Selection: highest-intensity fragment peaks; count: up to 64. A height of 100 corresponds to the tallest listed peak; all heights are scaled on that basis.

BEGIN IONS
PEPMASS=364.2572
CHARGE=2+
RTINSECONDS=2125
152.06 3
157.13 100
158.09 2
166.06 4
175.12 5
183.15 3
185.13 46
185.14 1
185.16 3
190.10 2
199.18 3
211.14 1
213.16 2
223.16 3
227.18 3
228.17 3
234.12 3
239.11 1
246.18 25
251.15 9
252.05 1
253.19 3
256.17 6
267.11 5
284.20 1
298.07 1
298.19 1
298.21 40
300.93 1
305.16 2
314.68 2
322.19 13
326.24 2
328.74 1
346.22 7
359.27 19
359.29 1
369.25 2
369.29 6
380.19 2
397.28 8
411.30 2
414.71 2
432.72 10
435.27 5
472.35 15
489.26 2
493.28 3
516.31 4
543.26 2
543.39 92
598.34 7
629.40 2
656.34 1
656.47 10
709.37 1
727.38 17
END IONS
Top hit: ALAILVK (confidence 45%); ALALIVK (confidence 45%)
I/L variants: identical fragment masses.
Observed mass: 726.500 Da
Labelled peaks (top candidate): 157.13 -> a2; 185.13 -> b2; 185.16 -> int(LV-CO); 213.16 -> int(LV); 228.17 -> a3; 246.18 -> y2; 256.17 -> b3; 298.21 -> int(LAI); 326.24 -> int(ILV); 328.74 -> y6 2+; 359.27 -> y3; 369.25 -> b4; 397.28 -> int(AILV); 411.30 -> int(LAIL); 472.35 -> y4; 543.39 -> y5; 656.47 -> y6
Likely also present: LIHEYLFR (3+, m/z 364.21): 175.12 -> y1; 227.18 -> b2; 322.19 -> y2; 435.27 -> y3; 493.28 -> b4; 598.34 -> y4; 656.34 -> b5; 727.38 -> y5

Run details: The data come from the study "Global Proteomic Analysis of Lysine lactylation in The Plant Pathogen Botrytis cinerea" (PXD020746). Recorded for this sample: organism: Botrytis cinerea; strain: B05.10; material: mycelium; genotype: wild type; medium: YEPD; extract: anti-lactyllysine enriched tryptic peptides. Digest: trypsin. Instrument: Q Exactive HF, HCD.